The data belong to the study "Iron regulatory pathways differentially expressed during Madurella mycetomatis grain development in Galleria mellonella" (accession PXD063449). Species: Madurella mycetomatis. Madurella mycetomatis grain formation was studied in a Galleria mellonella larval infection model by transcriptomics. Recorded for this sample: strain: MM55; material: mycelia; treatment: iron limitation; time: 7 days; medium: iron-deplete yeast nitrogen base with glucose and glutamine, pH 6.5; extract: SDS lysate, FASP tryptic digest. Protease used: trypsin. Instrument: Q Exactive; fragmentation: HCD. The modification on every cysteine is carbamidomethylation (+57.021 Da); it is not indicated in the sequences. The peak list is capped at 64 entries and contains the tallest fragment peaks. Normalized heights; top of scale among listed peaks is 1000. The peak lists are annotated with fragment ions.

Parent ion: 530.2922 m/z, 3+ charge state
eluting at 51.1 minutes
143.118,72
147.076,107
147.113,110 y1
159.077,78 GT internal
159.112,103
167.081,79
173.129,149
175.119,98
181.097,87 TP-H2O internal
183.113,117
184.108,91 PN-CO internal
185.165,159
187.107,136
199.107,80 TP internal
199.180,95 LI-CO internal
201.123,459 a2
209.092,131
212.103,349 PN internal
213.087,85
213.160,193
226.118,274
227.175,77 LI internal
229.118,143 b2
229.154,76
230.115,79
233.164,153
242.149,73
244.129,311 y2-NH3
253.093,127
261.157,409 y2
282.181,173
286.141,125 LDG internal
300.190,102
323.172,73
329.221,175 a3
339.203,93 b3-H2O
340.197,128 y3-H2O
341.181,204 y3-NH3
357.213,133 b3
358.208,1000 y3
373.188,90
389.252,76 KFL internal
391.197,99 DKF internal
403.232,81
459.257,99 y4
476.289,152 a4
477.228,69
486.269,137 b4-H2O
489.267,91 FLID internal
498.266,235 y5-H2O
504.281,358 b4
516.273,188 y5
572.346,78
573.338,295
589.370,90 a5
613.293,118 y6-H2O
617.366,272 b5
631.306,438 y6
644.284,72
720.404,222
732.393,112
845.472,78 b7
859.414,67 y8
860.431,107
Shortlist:
- LDKFLIDLDGTPNK | 99%
PTMs: none
Molecular formula: C72H117N17O23
Calculated monoisotopic mass: 1587.8508 Da
Matched intensity: 64%
Cleavages seen: 12 of 13
Organism: Madurella mycetomatis
Order taken from the database: L1-D2